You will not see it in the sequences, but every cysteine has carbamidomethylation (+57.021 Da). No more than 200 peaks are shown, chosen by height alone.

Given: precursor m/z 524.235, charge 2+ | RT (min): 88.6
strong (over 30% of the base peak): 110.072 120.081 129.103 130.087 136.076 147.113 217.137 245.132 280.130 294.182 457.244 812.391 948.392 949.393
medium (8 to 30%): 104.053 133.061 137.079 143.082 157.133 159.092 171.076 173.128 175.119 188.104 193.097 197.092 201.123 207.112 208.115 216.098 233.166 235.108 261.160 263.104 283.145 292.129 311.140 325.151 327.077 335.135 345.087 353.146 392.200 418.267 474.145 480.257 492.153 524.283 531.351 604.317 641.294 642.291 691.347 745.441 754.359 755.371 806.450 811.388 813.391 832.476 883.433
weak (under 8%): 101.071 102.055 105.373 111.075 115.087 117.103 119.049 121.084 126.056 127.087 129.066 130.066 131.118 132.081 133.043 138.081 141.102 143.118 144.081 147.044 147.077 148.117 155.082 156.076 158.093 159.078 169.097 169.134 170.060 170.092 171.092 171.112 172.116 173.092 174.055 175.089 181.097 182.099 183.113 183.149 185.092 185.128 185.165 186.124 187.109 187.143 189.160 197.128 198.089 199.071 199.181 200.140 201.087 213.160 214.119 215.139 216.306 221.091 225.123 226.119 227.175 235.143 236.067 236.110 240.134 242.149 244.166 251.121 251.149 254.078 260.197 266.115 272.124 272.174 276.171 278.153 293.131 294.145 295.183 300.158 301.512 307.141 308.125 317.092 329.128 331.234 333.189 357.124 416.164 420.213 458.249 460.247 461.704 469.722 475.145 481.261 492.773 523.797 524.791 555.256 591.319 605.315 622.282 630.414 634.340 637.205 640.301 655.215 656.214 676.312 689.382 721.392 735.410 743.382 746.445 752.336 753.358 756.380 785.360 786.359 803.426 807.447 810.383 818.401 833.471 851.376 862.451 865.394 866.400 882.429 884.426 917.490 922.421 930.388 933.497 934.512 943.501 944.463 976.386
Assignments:
147.113: y1
294.182: y2
457.244: y3
604.317: y4
691.347: y5
851.376: y6
948.392: y7
197.092: b2
357.124: b3
129.103: y1-H2O
130.087: y1-NH3
276.171: y2-H2O
294.145: y4-NH3++
930.388: y7-H2O
169.097: a2
329.128: a3
327.077: internal N[Ammonia-loss]CS-H2O
345.087: internal N[Ammonia-loss]CS
492.153: internal N[Ammonia-loss]CSF
120.081: Imm-F
133.043: Imm-C(cam)
136.076: Imm-Y
121.084: Imm-F isotope
137.079: Imm-Y isotope
138.081: Imm-Y 2nd isotope
148.117: y1 isotope
295.183: y2 isotope
458.249: y3 isotope
949.393: y7 isotope
Candidates:
#1 VN[Ammonia-loss]CSFYFK | 75%

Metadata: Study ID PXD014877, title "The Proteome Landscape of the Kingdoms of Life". Conditions of this sample: organism: Gallus gallus; fraction: high-pH fraction 7. Proteolytic enzyme: trypsin. Mass spectrometer Q Exactive, fragmentation HCD.